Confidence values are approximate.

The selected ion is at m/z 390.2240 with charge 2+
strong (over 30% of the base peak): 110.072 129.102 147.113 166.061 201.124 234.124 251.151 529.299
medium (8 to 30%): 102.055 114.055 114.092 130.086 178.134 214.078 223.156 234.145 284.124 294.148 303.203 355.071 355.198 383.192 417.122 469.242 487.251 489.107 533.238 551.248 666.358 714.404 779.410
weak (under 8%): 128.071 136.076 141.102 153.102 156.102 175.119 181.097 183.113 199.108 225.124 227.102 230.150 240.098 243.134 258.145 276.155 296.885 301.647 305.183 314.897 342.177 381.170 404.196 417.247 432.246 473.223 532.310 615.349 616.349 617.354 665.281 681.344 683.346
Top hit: LHPEGVK
Posterior probability: 0.99
Formula: C35H58N10O10; Precursor mass error: -0.4 ppm; Share of listed intensity explained: 47%; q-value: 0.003; Stretches of unproven order: G5-V6
Interpreted peaks:
- E immonium, 102.055
- H immonium, 110.072
- y1-H2O, 129.102
- y1-NH3, 130.086
- y1, 147.113
- a2, 223.156
- b2, 251.151
- internal-PEG, 284.124
- y3, 303.203
- internal-PEGV, 383.192
- y4, 432.246
- y5, 529.299
- y6, 666.358

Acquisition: The sample was sourced from Xenopus laevis. The sample: material: calvaria bone (frontoparietal); time: stage NF60 (metamorphic tadpole). Proteins were cut into peptides with trypsin. The instrument was Q Exactive HF-X. The peak lists were processed by MaxQuant, which moves fragments of known charge to their 1+ m/z.